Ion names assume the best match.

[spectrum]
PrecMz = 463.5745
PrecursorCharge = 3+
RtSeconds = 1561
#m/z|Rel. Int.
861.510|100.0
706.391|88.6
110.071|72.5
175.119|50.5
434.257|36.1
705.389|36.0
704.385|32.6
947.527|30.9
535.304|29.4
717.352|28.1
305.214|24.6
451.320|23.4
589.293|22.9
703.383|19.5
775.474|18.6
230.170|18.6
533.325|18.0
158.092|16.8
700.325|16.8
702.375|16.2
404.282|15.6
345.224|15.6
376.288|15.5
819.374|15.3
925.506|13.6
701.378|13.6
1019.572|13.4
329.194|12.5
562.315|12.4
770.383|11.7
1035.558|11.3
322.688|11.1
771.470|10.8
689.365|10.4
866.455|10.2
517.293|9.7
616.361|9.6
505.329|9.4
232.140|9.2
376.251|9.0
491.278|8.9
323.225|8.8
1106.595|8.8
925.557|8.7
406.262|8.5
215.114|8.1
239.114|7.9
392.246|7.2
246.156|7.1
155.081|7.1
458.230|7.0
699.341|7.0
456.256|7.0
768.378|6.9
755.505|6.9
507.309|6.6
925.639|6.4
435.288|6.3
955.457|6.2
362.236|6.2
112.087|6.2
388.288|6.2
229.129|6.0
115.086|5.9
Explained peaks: y1 +R = 175.12, y2 +G = 232.14, y3 +L = 345.22, y5 +DE = 589.29, y6 +Q = 717.35, y8 +TH = 955.46, b1 +[+304.2071]-E = 434.26, b2 +T = 535.30, b5++ +HQD = 458.23, y1-NH3 = 158.09, y2-NH3 = 215.11, y4-H2O = 456.26, y6-H2O = 699.34, y6-NH3 = 700.33, b2-H2O = 517.29, a1 = 406.26, a2 = 507.31, imm H = 110.07, imm R-NH3 = 112.09, whole tag = 305.21
Candidates, best first: {"[+304.2071]-ETHQDELGR": "secure, 99%"}
Monoisotopic mass: 1387.7016 Da | Cleavages seen: 8 of 8 | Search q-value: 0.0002 | Source protein: Coiled-coil domain-containing protein 102A (Ccdc102a, Q3TMW1) | Location: 312-320 | Taxon: Mus musculus | Precursor neutral mass: 1387.702 Da | Order taken from the database: none

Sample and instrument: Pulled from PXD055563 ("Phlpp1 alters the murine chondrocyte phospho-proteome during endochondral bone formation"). Sample origin: Mus musculus. Experimental condition: material: chondrocytes; extract: total protein (unenriched); fraction: 05. Protease used: trypsin. Instrument: Orbitrap Fusion Lumos.